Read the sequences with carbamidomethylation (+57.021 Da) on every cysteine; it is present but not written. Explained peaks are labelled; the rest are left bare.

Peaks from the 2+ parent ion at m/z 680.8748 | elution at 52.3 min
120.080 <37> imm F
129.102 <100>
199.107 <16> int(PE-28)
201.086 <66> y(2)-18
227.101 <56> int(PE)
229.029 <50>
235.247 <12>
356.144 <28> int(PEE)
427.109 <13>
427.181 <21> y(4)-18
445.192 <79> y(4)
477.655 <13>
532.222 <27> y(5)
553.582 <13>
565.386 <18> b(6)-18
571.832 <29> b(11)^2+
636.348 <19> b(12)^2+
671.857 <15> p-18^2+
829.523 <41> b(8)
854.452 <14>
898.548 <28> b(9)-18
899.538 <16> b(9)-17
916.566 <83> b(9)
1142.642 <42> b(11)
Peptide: KGGVKIVFSPEEA (very likely)
Formula: C62H101N15O19
Monoisotopic mass: 1359.7398 Da
Mass error: -3.5 ppm
Bond coverage: 4 of 12
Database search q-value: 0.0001
Source protein: Succinate--CoA ligase [ADP-forming] subunit beta, mitochondrial (SUCLA2, Q9P2R7)
Location: 116-128
Taxon: Homo sapiens
Observed mass: 1359.735 Da

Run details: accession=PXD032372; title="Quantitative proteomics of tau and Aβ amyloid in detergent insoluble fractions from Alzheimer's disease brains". The material is from Homo sapiens. Sample conditions: material: frontal cortex; clinical group: Alzheimer's disease. Proteins were subjected to digestion with Lys-N. Instrument: Orbitrap Eclipse; fragmentation: HCD.